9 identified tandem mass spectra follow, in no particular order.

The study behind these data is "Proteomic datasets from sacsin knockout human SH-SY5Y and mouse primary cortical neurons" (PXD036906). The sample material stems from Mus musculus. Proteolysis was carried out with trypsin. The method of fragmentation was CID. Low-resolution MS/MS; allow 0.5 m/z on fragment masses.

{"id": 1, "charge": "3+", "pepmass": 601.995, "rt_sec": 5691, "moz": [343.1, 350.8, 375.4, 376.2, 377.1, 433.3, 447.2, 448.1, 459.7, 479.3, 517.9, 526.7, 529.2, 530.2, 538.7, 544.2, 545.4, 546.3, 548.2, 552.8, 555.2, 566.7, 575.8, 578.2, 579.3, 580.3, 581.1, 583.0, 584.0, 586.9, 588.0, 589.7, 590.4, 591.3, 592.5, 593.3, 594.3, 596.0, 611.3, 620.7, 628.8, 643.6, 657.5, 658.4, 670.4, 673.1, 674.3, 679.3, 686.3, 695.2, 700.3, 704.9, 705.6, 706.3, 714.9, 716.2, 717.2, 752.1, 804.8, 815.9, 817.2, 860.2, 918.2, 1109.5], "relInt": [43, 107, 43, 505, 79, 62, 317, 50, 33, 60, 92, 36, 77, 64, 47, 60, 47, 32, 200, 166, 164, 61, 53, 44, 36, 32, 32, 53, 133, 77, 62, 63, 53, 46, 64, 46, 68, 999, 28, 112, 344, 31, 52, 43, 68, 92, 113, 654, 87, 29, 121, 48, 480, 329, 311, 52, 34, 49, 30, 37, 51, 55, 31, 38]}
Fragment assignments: y1 376.2, y1 M+1 377.1, y2 447.2, y2 M+1 448.1, b7-H2O++ 517.9, y3 548.2, b8++ 555.2, parent-H2O+++ 596.0, b9++ 628.8, b4 673.1, b10++ 679.3, b11++ 714.9, b8 1109.5
Assignment: (+229.16)-APFQYSEGFTAK(+229.16)
Reliability: secure
Not ruled out: none in contention
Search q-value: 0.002 | Protein: Protein piccolo (Pclo, Q9QYX7) | Position in protein: 3625-3636 | Species: Mus musculus | Neutral mass: 1802.963 Da

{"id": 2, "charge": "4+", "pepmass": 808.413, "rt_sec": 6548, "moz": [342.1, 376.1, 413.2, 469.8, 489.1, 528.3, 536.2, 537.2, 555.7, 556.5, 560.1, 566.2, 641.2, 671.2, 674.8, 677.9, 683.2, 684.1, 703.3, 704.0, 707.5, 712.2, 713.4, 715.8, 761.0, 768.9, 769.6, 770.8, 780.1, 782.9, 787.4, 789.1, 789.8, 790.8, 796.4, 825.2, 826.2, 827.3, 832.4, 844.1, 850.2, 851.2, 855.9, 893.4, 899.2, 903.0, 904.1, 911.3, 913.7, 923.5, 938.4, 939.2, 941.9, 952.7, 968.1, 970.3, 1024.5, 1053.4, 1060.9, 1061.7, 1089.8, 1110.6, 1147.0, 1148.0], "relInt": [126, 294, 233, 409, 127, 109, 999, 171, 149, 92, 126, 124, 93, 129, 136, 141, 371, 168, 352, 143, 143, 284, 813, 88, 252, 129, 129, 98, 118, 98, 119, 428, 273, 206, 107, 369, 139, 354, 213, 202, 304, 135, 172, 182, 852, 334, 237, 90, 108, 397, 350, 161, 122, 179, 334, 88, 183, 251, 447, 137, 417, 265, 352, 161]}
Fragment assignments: y3++ 342.1, y1 376.1, b3 528.3, y2 536.2, y2 M+1 537.2, y7++ 566.2, b4 641.2, y9++ 674.8, y3 683.2, y3 M+1 684.1, y10++ 703.3, b5 712.2, b13++ 770.8, y12++ 789.1, y4 796.4, b6 825.2, b6 M+1 826.2, b14++ 827.3, b15++ 855.9, y14++ 903.0, y5 911.3, b16++ 913.7, b7 938.4, b17++ 941.9, y6 968.1, b18++ 970.3, b8 1053.4, y17++ 1060.9, y18++ 1089.8, b9 1110.6, y19++ 1147.0
Assignment: (+229.16)-VAQLALLDGPFADLGDGGC(+57.02)YGDLFC(+57.02)K(+229.16)
Reliability: secure
Not ruled out: none in contention
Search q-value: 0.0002 | Protein: Calcium-activated potassium channel subunit alpha-1 (Kcnma1, Q08460) | Position in protein: 1073-1098 | Species: Mus musculus | Neutral mass: 3229.623 Da

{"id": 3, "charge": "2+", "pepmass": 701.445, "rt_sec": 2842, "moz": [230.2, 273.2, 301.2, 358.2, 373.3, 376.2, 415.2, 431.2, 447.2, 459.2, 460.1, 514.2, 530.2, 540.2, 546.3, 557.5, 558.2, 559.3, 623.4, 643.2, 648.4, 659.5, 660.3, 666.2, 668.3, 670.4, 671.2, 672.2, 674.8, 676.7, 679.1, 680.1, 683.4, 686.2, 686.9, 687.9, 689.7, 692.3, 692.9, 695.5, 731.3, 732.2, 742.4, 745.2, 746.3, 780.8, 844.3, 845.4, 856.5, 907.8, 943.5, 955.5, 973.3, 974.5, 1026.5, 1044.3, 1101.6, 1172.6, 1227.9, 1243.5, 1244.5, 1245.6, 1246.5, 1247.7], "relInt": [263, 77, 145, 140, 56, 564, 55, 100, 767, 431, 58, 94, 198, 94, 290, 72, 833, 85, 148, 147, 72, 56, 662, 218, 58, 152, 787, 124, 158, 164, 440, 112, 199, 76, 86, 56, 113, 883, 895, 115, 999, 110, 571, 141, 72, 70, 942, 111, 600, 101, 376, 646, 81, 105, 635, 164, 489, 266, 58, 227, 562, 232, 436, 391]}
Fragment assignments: a1 273.2, b1 301.2, b2 358.2, y1 376.2, a3 431.2, y2 447.2, b3 459.2, b3 M+1 460.1, a4 530.2, b4-H2O 540.2, y3 546.3, b4 558.2, b4 M+1 559.3, y4-NH3 or a5 643.2, y4 660.3, b5 671.2, b5 M+1 672.2, parent-H2O++ 692.3, y5 731.3, y5 M+1 732.2, b6 742.4, y6 844.3, y6 M+1 845.4, b7 856.5, y7 943.5, b8 955.5, b9 1026.5, y9 1101.6
Assignment: (+229.16)-AGTVIANVAK(+229.16)
Reliability: secure
Not ruled out: none in contention
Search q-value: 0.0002 | Protein: Protocadherin-19 (Pcdh19, Q80TF3) | Position in protein: 35-44 | Species: Mus musculus | Neutral mass: 1400.875 Da

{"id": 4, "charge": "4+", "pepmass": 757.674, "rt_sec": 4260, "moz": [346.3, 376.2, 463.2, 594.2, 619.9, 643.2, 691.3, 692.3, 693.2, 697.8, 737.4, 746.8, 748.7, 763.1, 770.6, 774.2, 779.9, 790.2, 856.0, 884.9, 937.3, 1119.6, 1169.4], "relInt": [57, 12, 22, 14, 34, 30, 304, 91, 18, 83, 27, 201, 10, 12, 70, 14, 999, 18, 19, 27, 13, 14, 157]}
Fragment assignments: y4++ 346.3, y2 463.2, y3 594.2, b13+++ 619.9, b14+++ 643.2, y4 691.3, y4 M+1 692.3, b15+++ 697.8, b16+++ 746.8, b17+++ 779.9, b20+++ 884.9, b17++ 1169.4
Assignment: (+229.16)-VYWGTATTGK(+229.16)PHVAYFVPMSK(+229.16)
Reliability: probable
Not ruled out: none in contention
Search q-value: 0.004 | Protein: Tyrosine--tRNA ligase, cytoplasmic (Yars1, Q91WQ3) | Position in protein: 38-58 | Species: Mus musculus | Neutral mass: 3026.667 Da

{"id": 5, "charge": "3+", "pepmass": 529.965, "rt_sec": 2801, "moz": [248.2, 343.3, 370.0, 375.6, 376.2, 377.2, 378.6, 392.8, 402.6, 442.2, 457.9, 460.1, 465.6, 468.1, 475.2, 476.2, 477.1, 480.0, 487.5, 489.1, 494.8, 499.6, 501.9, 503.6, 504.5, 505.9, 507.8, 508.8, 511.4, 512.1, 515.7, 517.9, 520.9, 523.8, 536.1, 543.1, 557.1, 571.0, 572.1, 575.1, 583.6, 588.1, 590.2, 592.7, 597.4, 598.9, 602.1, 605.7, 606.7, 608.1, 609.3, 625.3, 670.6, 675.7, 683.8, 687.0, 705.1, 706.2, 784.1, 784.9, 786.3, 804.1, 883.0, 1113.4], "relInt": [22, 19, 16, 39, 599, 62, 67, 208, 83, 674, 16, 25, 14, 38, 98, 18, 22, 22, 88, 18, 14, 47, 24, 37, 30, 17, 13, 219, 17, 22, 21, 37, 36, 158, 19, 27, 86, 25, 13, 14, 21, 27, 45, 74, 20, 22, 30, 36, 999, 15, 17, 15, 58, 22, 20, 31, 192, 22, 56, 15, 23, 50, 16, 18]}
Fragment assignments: y1 376.2, y1 M+1 377.2, b5++ 392.8, y5++ 402.6, b6++ 442.2, y2 475.2, y2 M+1 476.2, b7++ 499.6, parent-H2O+++ 523.8, b8++ 557.1, b3 588.1, y3 590.2, b9++ 606.7, y4 705.1, y4 M+1 706.2, b5 784.1, b5 M+1 784.9, y5-H2O 786.3, b8 1113.4
Assignment: (+229.16)-TPC(+57.02)PVVDDVK(+229.16)
Reliability: secure
Not ruled out: none in contention
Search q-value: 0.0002 | Protein: Astrotactin-1 (Astn1, Q61137) | Position in protein: 1151-1160 | Species: Mus musculus | Neutral mass: 1586.873 Da

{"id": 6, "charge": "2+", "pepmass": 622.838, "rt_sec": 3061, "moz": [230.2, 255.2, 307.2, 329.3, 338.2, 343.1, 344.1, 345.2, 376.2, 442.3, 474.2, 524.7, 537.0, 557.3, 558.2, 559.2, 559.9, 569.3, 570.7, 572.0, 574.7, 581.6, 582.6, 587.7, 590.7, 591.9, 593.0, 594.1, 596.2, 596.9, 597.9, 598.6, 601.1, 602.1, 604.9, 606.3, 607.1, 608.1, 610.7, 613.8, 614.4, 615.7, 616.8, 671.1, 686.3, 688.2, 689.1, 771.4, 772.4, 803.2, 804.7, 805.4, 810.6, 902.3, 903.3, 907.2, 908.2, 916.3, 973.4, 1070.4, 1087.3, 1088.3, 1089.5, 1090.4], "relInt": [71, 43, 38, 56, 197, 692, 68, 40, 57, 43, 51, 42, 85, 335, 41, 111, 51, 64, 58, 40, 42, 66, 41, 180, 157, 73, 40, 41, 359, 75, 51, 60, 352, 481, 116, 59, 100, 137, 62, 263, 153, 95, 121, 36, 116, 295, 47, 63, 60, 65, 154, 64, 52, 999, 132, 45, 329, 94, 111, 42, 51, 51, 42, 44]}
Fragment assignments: y2-NH3 255.2, y3 343.1, b2 442.3, b3 557.3, b3 M+1 558.2, y5 559.2, parent-H2O++ 613.8, b4 686.3, y6 688.2, y6 M+1 689.1, y7 803.2, b6 902.3, b6 M+1 903.3, y8 916.3, b7 973.4, b8 1070.4
Assignment: (+229.16)-VLDETDAPR
Reliability: secure
Not ruled out: none in contention
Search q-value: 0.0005 | Protein: MKIAA0345 protein (Pcdha3, Q6ZQD4) | Position in protein: 650-658 | Species: Mus musculus | Neutral mass: 1243.661 Da

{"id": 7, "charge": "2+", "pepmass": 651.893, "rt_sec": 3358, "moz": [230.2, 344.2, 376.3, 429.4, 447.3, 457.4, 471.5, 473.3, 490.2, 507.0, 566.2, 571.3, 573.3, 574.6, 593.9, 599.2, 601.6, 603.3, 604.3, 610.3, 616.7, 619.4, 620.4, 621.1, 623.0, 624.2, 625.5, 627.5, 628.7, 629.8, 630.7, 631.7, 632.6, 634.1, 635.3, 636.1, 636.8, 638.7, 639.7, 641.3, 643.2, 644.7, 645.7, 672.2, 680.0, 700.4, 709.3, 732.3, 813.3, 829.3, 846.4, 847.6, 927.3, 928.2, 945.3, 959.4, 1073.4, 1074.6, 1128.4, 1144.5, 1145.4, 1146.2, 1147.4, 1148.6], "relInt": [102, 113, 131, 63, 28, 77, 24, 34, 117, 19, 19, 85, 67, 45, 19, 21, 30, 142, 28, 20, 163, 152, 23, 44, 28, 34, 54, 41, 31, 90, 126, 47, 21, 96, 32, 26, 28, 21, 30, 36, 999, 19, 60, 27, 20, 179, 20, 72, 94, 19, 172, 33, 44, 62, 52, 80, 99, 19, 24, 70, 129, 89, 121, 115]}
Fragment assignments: b1 344.2, y1 376.3, b2 457.4, y2-NH3 473.3, y2 490.2, b3 571.3, y3 603.3, y3 M+1 604.3, parent-H2O++ 643.2, b4 700.4, y4 732.3, b5 813.3, y5 846.4, b6 927.3, y6 959.4
Assignment: (+229.16)-NLNEINK(+229.16)
Reliability: secure
Not ruled out: none in contention
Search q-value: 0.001 | Protein: Sestrin-3 (Sesn3, Q9CYP7) | Position in protein: 154-160 | Species: Mus musculus | Neutral mass: 1301.771 Da

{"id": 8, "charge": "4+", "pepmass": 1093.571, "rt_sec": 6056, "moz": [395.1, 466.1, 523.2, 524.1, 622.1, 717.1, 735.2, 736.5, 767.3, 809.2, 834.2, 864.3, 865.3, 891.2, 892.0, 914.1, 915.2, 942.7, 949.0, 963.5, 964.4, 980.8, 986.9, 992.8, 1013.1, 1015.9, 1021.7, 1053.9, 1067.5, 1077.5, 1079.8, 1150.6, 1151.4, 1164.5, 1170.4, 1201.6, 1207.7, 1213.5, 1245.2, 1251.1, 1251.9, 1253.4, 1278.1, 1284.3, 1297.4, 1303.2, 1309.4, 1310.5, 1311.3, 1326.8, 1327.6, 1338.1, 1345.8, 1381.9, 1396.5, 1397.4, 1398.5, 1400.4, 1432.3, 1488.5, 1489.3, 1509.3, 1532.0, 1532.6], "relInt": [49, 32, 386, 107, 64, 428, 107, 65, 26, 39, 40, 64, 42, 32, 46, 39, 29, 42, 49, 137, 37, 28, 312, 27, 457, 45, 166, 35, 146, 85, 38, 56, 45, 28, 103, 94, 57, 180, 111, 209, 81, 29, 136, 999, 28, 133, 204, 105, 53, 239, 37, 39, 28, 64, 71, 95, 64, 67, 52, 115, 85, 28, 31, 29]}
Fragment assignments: y3 395.1, y4 466.1, y5 523.2, y5 M+1 524.1, y6 622.1, b9++ 717.1, y7 735.2, b5 834.2, y8 864.3, y8 M+1 865.3, b6 891.2, b13++ 914.1, b14++ 963.5, b15++ 1013.1, b16++ 1077.5, b17++ 1150.6, b18++ 1201.6, b19++ 1245.2, y12 1309.4, y12 M+1 1310.5, y13 1396.5, b24++ 1488.5, b25++ 1532.0
Assignment: (+229.16)-FQLSEGPSK(+229.16)PSPLVVQFTSEGSTLSGC(+57.02)DIELVGAGYR
Reliability: secure
Not ruled out: none in contention
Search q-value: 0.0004 | Protein: SH3-containing GRB2-like protein 3-interacting protein 1 (Sgip1, Q8VD37) | Position in protein: 753-789 | Species: Mus musculus | Neutral mass: 4370.255 Da

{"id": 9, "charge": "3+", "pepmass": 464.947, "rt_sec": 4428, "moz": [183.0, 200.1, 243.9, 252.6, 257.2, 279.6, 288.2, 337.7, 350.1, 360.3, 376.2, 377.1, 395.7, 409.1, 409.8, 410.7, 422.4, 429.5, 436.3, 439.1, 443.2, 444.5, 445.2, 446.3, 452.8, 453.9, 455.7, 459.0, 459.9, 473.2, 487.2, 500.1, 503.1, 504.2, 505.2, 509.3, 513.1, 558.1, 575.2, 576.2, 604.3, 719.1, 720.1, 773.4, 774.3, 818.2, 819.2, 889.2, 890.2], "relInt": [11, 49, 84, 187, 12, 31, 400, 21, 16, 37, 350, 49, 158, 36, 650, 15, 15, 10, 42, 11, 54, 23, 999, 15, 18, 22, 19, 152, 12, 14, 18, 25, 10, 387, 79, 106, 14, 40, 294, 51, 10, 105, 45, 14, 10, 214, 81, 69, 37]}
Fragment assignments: y2++ 252.6, y3++ 288.2, y4++ 337.7, b4++ 360.3, y1 376.2, y1 M+1 377.1, b5++ 409.8, b6-H2O++ 436.3, b6++ 445.2, b7-H2O++ 500.1, y2 504.2, y2 M+1 505.2, b7++ 509.3, y3-NH3 558.1, y3 575.2, b4 719.1, b4 M+1 720.1, b5 818.2, b5 M+1 819.2, b6 889.2, b6 M+1 890.2
Assignment: (+229.16)-VFQDVAQK(+229.16)
Reliability: secure
Not ruled out: none in contention
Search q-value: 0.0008 | Neutral mass: 1391.819 Da